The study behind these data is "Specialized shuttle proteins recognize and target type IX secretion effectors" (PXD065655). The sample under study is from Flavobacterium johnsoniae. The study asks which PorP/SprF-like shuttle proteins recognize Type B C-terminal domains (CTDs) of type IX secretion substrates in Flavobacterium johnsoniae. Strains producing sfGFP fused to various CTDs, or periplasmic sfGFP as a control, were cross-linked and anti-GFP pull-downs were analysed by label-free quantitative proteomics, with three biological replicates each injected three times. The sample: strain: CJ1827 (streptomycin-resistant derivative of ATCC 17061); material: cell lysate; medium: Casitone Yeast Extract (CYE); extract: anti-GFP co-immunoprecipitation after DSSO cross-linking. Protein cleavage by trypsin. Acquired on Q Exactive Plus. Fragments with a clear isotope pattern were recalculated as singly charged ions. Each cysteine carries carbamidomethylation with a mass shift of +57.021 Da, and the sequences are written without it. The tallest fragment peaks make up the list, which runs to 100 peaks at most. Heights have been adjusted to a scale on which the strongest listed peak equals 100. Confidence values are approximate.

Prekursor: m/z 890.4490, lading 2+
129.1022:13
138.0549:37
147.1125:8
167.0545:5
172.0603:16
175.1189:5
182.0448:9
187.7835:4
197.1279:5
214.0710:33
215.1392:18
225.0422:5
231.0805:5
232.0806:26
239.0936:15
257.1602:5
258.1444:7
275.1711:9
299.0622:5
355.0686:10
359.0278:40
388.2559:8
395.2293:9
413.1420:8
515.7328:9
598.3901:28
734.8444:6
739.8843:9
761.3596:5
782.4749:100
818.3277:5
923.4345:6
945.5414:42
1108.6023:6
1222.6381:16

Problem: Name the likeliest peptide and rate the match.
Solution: EISNNNYYPSPIIQK [99%]

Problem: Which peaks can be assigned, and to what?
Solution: 147.11 = y1, 275.17 = y2, 388.26 = y3, 598.39 = y5, 782.47 = y7, 945.54 = y8, 1108.60 = y9, 1222.64 = y10, 129.10 = y1-18, 257.16 = y2-18, 258.14 = y2-17, 818.33 = b7-17, 215.14 = a2, 395.23 = PSPI internal